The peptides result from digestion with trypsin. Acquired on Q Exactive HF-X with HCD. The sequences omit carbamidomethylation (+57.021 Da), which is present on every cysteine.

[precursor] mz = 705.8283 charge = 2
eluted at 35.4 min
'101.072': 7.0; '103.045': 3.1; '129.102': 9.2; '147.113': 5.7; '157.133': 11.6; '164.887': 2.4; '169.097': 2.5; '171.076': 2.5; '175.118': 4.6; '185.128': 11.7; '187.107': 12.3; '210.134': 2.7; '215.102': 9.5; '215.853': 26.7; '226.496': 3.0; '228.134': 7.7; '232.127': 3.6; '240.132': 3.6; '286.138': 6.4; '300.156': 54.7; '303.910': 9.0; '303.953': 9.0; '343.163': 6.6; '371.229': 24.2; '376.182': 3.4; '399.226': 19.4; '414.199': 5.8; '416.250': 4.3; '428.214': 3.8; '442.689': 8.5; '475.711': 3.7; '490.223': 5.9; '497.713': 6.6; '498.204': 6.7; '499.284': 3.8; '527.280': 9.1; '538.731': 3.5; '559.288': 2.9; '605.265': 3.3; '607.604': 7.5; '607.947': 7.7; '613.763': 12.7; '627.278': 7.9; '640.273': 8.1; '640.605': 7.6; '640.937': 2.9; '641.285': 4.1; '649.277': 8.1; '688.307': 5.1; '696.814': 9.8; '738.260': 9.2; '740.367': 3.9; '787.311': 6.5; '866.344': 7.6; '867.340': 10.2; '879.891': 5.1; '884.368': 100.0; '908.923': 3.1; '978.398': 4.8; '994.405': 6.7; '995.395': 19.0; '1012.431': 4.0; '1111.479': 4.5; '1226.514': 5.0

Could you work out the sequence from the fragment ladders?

Precursor record: m/z 705.8283 | charge 2+ | neutral mass 1409.642 Da.

y-ion ladder, read starting at the C-terminus, from H2O plus a proton (19.018):
y1 147.113: +128.095 = K
y3 376.182: +229.069 = possibly D + N (order not shown)
y4 490.223: +114.041 = N
y5 627.278: +137.055 = H
y6 787.311: +160.033 = C(+57.02)
y7 884.368: +97.057 = P
y8 1012.431: +128.063 = Q
y9 1111.479: +99.048 = V
y10 1226.514: +115.035 = D
Between the last y ion and the whole peptide (MH+): 184.14 = possibly A + L/I (order not shown)

b series | from N-terminus | start H+ (1.007):
b2 185.128: +184.121 = possibly A + L/I (order not shown)
b3 300.156: +115.028 = D
b4 399.226: +99.070 = V
b5 527.280: +128.054 = Q

Reading, N- to C-terminus: <184.121>DVQPCHN<229.069>K (unresolved stretches are given as masses).

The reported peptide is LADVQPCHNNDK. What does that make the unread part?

184.121 Da is LA, whose residues add up to 184.121.
229.069 Da is ND, whose residues add up to 229.070.
Calculated mass 1409.636 Da; observed 1409.642 Da.

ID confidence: firm
Peak annotations: 101.072 [imm Q], 129.102 [y1-18], 147.113 [y1], 157.133 [a2], 185.128 [b2], 187.107 [int DV-28], 215.102 [int DV], 228.134 [int VQ], 286.138 [int ADV], 300.156 [b3], 343.163 [int DVQ], 371.229 [a4], 376.182 [y3], 399.226 [b4], 414.199 [int ADVQ], 442.689 [y7(2+)], 490.223 [y4], 497.713 [y8-18(2+)], 498.204 [y8-17(2+)], 499.284 [a5], 527.280 [b5], 613.763 [y10(2+)], 627.278 [y5], 640.273 [y11-18(2+)], 649.277 [y11(2+)], 696.814 [prec-18(2+)], 738.260 [int PCHNND], 787.311 [y6], 866.344 [y7-18], 867.340 [y7-17], 884.368 [y7], 994.405 [y8-18], 995.395 [y8-17], 1012.431 [y8], 1111.479 [y9], 1226.514 [y10]